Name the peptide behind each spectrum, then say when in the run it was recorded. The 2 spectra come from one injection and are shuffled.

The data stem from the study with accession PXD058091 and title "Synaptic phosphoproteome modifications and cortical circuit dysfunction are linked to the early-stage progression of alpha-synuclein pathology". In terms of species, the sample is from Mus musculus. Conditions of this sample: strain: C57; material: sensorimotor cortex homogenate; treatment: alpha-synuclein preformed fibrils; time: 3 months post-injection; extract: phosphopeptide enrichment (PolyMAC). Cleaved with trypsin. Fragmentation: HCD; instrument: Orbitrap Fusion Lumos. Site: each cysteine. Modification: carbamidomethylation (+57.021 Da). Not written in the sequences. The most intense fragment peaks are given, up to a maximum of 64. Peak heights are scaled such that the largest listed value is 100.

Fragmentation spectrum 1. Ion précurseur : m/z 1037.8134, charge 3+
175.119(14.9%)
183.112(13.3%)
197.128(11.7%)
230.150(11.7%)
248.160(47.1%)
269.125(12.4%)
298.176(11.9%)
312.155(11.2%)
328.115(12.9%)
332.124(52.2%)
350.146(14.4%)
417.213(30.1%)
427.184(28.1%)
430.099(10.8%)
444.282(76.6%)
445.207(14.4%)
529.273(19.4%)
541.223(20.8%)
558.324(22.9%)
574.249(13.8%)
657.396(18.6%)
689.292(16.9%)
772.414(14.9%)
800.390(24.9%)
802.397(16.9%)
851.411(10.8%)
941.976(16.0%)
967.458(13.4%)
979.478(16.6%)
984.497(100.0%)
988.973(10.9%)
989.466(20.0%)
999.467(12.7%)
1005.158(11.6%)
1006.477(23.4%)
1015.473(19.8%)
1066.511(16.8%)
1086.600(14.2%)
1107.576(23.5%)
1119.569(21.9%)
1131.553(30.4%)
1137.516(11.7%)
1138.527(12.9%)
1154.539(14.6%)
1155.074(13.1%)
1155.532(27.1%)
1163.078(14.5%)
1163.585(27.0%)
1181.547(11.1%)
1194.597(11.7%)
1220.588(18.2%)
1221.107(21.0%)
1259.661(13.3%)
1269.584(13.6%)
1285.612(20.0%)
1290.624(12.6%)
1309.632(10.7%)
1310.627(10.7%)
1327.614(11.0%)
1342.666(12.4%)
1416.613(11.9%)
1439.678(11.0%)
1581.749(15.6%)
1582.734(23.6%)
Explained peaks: y_2 248.160; y_4 444.282; y_5 558.324; y_6 657.396; y_7 772.414; y_9 984.497; y_10 1131.553; y_11 1259.661; y_19^2+ 1119.569; y_20^2+ 1163.078; y_21^2+ 1220.588; b_3 430.099; y_2-H2O 230.150; y_9-NH3 967.458; b_3-H3PO4 332.124; b_4-H3PO4 445.207; b_5-H3PO4 574.249; b_12-H3PO4 1416.613; b_17-H3PO4^2+ 1015.473; precursor-H3PO4^3+ 1005.158; internal PV 197.128; internal PVT 298.176; internal PDD 328.115; internal PDDV 427.184; internal PDDVN 541.223; y_20^2+ isotope 1163.585
Best hit: FDS(+79.97)LEDSPEEREPLQKFPDDVNPVTK
Certainty: 0.99
Runners-up: n/a
Recorded at 65.3 min

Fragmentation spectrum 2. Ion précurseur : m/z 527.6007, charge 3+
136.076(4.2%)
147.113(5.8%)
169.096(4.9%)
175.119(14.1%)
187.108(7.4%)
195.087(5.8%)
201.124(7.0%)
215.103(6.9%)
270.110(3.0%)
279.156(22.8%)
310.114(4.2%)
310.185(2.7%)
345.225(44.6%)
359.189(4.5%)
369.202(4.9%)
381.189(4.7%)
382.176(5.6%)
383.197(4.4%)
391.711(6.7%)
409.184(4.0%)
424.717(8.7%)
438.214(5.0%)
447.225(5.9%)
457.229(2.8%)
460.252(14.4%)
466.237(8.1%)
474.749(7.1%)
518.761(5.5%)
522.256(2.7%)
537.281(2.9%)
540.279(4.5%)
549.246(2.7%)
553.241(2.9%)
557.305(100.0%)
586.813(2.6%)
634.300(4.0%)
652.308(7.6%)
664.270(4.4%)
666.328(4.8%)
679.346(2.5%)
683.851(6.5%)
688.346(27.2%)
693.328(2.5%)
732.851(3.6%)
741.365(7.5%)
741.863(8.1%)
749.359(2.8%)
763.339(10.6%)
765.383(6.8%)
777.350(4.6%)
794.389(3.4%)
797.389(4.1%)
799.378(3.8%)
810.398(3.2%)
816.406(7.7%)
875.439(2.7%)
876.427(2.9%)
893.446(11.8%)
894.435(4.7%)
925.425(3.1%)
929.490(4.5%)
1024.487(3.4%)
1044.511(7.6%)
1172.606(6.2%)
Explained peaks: y_1 175.119; y_3 345.225; y_4 460.252; y_5 557.305; y_5^2+ 279.156; y_6 688.346; y_7 816.406; y_8 929.490; y_9 1044.511; y_10 1172.606; y_10^2+ 586.813; y_12^2+ 683.851; y_13^2+ 741.365; b_2 215.103; b_4 409.184; b_5 537.281; b_6 652.308; b_7 765.383; b_7^2+ 383.197; b_8 893.446; b_8^2+ 447.225; b_9 1024.487; y_5-NH3 540.279; y_7-NH3 799.378; y_13-NH3^2+ 732.851; b_6-H2O 634.300; b_8-H2O 875.439; b_8-NH3 876.427; a_2 187.108; a_4 381.189; internal GH 195.087; internal PDG 270.110; internal DGH 310.114; y_13^2+ isotope 741.863
Best hit: VDGHKDIQMPDGIR
Certainty: 0.99
Runners-up: n/a
Recorded at 29.9 min